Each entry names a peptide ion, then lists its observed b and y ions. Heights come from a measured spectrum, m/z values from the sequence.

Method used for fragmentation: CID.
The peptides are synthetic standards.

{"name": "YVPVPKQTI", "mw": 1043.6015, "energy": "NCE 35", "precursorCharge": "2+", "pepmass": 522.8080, "msms": [[391.742,10000,"y7^2+"],[782.477,4800,"y7"],[263.139,1801,"b2"],[586.356,1300,"y5"],[457.261,500,"b8^2+"],[459.260,400,"b4"],[913.514,200,"b8"]]}

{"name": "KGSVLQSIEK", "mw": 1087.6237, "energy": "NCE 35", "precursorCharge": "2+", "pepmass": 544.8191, "msms": [[960.536,10000,"y9"],[942.525,4084,"b9"],[717.414,2957,"y6"],[813.483,2676,"b8"],[903.515,1971,"y8"],[476.271,1831,"y4"],[604.330,1409,"y5"],[276.155,1127,"y2"],[816.483,986,"y7"],[485.308,704,"b5"],[613.367,704,"b6"],[700.399,704,"b7"],[372.224,563,"b4"],[186.124,423,"b2"],[389.239,423,"y3"]]}

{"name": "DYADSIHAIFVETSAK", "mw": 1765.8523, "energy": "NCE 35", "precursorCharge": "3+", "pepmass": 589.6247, "msms": [[744.888,10000,"y14^2+"],[709.370,2500,"y13^2+"],[279.098,1100,"b2"],[781.409,1100,"y7"],[552.194,600,"b5"],[651.856,600,"y12^2+"],[391.208,400,"y7^2+"],[493.733,400,"b9^2+"],[535.272,400,"y5"],[634.341,400,"y6"],[350.135,300,"b3"],[551.798,300,"y10^2+"],[567.267,300,"b10^2+"],[608.340,200,"y11^2+"],[616.801,200,"b11^2+"],[873.374,200,"b8"],[986.458,200,"b9"],[317.674,100,"y6^2+"],[406.230,100,"y4"]]}

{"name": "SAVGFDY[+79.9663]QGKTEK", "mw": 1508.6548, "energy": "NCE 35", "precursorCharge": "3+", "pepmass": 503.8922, "msms": [[676.300,10000,"y11^2+"],[626.766,7598,"y10^2+"],[598.255,1000,"y9^2+"],[159.076,400,"b2"],[258.145,400,"b3"],[524.721,300,"y8^2+"],[467.208,200,"y7^2+"],[617.761,200,"b11^2+"],[711.819,200,"y12^2+"],[315.166,100,"b4"]]}

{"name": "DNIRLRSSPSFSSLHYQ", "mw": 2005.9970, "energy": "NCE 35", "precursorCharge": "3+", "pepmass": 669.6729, "msms": [[849.440,10000,"b15^2+"],[780.910,8701,"b14^2+"],[930.971,1500,"b16^2+"],[310.140,1100,"y2"],[612.346,1100,"b5"],[724.368,700,"b13^2+"],[768.448,500,"b6"],[447.199,300,"y3"],[560.283,200,"y4"],[734.347,200,"y6"],[881.415,200,"y7"],[637.336,100,"b11^2+"],[680.852,100,"b12^2+"],[754.878,100,"y13^2+"]]}

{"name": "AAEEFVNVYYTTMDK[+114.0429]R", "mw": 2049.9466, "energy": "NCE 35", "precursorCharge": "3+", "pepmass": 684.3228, "msms": [[752.367,10000,"y11^2+"],[825.901,6201,"y12^2+"],[954.943,6201,"y14^2+"],[890.422,6001,"y13^2+"],[702.832,5000,"y10^2+"],[596.277,3101,"y8^2+"],[417.257,2500,"y2"],[645.811,2500,"y9^2+"],[647.304,2000,"b6"],[514.745,1899,"y7^2+"],[663.324,1801,"y4"],[548.235,1500,"b5"],[865.420,1200,"y6"],[401.167,1100,"b4"],[532.284,900,"y3"],[764.372,900,"y5"],[1028.483,900,"y7"],[860.415,800,"b8"],[1191.546,800,"y8"],[272.124,700,"b3"],[990.462,500,"y15^2+"],[382.690,400,"y5^2+"],[433.213,400,"y6^2+"],[938.925,400,"b15^2+"],[1023.478,400,"b9"],[761.346,300,"b7"],[1186.542,200,"b10"]]}

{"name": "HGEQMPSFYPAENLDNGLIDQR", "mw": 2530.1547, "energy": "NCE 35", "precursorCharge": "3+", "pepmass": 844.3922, "msms": [[1057.486,10000,"b19^2+"],[801.356,6899,"b14^2+"],[1077.446,5898,"b9"],[1000.944,5298,"b18^2+"],[727.865,5000,"y13^2+"],[418.204,3501,"y3"],[930.464,3201,"y8"],[914.383,2900,"b8"],[531.289,2500,"y4"],[303.178,2200,"y2"],[809.397,2100,"y14^2+"],[915.891,1899,"b16^2+"],[583.229,1700,"b5"],[1179.029,1500,"b21^2+"],[701.394,1300,"y6"],[944.402,1300,"b17^2+"],[1115.000,1300,"b20^2+"],[744.814,1200,"b13^2+"],[815.437,1200,"y7"],[644.373,900,"y5"],[1043.548,900,"y9"],[1157.591,900,"y10"],[974.974,800,"y17^2+"],[1454.723,800,"y13"],[539.227,600,"b9^2+"],[1040.494,600,"y18^2+"],[1245.536,500,"b11"],[623.271,400,"b11^2+"],[679.339,400,"y12^2+"],[767.314,400,"b7"],[452.189,300,"b4"],[579.299,300,"y10^2+"],[587.753,300,"b10^2+"],[687.793,300,"b12^2+"],[1374.578,300,"b12"],[680.282,200,"b6"],[858.870,200,"b15^2+"],[882.931,200,"y15^2+"],[1286.634,200,"y11"],[1488.621,200,"b13"],[643.820,100,"y11^2+"],[926.447,100,"y16^2+"],[1357.671,100,"y12"]]}